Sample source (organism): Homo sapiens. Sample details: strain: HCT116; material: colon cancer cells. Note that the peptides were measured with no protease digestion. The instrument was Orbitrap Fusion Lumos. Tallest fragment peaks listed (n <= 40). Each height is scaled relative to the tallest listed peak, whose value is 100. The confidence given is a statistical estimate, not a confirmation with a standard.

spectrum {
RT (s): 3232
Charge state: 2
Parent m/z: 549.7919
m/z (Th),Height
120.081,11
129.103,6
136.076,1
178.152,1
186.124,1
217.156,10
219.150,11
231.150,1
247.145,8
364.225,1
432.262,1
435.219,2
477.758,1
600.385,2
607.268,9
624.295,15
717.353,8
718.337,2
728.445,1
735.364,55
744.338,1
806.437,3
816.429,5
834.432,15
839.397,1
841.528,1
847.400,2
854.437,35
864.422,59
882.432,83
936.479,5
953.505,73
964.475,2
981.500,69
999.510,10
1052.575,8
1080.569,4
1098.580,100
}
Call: RMFDGKFVV, probability 99%
Mods: none | Molecular formula: C51H79N13O12S | Error: +0.1 ppm | Share of listed intensity explained: 86% | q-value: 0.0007 | Protein's organism: Homo sapiens | Measured neutral mass: 1097.569 Da | Order not fixed by the main ion series: R1-F3, D4-G5
Peak identities:
F immonium: 120.081
internal-GK: 186.124
y2: 217.156
internal-FV-CO: 219.150
internal-FV: 247.145
y3: 364.225
internal-GKFV: 432.262
b3: 435.219
b5: 607.268
b6-H2O: 717.353
b6-NH3: 718.337
b6: 735.364
a7: 854.437
b7-H2O: 864.422
b7: 882.432
a8: 953.505
b8-NH3: 964.475
b8: 981.500
parent: 1098.580